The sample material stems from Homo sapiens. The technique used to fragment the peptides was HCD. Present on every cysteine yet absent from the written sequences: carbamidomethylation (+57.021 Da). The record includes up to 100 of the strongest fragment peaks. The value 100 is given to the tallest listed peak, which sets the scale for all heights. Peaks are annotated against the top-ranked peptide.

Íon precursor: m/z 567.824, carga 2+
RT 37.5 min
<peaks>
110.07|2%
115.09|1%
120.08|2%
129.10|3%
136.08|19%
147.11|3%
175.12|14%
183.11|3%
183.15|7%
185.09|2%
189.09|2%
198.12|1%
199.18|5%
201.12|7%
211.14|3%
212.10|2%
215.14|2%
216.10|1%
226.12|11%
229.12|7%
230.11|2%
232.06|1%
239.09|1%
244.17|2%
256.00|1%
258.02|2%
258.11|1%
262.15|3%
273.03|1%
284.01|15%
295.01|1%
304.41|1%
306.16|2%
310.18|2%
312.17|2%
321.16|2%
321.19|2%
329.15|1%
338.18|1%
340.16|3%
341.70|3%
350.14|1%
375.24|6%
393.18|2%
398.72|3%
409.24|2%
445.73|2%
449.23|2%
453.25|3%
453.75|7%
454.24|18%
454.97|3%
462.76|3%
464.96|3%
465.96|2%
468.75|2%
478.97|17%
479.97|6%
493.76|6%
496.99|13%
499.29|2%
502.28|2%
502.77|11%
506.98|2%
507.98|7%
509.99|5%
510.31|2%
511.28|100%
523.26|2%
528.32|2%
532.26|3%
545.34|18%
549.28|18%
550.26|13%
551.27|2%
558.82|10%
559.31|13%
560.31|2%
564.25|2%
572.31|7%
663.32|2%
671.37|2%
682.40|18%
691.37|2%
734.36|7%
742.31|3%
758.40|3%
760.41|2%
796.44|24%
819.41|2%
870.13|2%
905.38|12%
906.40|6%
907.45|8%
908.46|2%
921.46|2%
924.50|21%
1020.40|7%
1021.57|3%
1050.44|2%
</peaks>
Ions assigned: 175.12 y1 +R, 262.15 y2 +S, 375.24 y3 +L, 545.34 y5 +GL, 682.40 y6 +H, 341.70 y6++, 796.44 y7 +N, 398.72 y7++, 924.50 y8 +Q, 462.76 y8++, 511.28 y9++ +P, 211.14 b2 +LP, 453.25 b4 +QN, 760.41 b7 +HGL, 528.32 y5-NH3, 453.75 y8-H2O++, 454.24 y8-NH3++, 502.28 y9-H2O++, 502.77 y9-NH3++, 321.19 b3-H2O, 183.15 a2, 558.82 parent-H2O++, 559.31 parent-NH3++, 183.11 LS-H2O internal, 198.12 PQ-CO internal, 201.12 LS internal, 226.12 PQ internal, 340.16 PQN internal, 110.07 immonium H
Candidate: LPQNHGLLSR, almost certain, 99%
Modifications: none | Calculated monoisotopic mass: 1133.6305 Da | Bonds covered: 8 of 9